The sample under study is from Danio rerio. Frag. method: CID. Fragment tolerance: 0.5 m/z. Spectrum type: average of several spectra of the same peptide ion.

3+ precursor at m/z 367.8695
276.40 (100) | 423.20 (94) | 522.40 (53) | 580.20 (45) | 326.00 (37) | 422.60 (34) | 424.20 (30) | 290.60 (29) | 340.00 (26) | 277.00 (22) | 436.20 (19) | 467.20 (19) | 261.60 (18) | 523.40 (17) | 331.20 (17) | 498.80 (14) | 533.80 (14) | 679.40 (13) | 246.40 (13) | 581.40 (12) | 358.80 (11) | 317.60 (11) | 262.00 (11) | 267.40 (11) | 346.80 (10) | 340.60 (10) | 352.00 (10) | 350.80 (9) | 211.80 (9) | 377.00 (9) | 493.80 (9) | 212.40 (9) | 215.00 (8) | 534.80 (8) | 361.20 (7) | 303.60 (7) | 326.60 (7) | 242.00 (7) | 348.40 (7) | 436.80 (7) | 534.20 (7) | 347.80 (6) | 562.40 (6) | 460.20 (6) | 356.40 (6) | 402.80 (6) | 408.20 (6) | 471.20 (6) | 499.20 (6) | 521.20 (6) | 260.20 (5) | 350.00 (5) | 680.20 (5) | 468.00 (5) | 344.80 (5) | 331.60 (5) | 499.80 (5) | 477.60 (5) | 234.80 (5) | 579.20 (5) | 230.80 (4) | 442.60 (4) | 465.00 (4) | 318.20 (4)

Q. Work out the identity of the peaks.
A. 260.20 y2 +LK; 423.20 y3 +Y; 522.40 y4 +V; 261.60 y4^2+; 318.20 y5^2+ +I; 436.20 y7^2+ +HV; 493.80 y8^2+ +D; 467.20 b4; 580.20 b5 +I; 290.60 b5^2+; 679.40 b6 +V; 340.00 a3 or b6^2+; 424.20 y3 M+1; 523.40 y4 M+1

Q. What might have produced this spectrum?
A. DDHVIVYLK (99%)

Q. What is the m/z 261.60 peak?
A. Ion y4^2+ is the peak at m/z 261.60: the last 4 residues (VYLK), charge 2+.

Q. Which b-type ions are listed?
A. b4, b5 and b6.

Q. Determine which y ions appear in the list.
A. y2, y3, y4, y5, y7 and y8.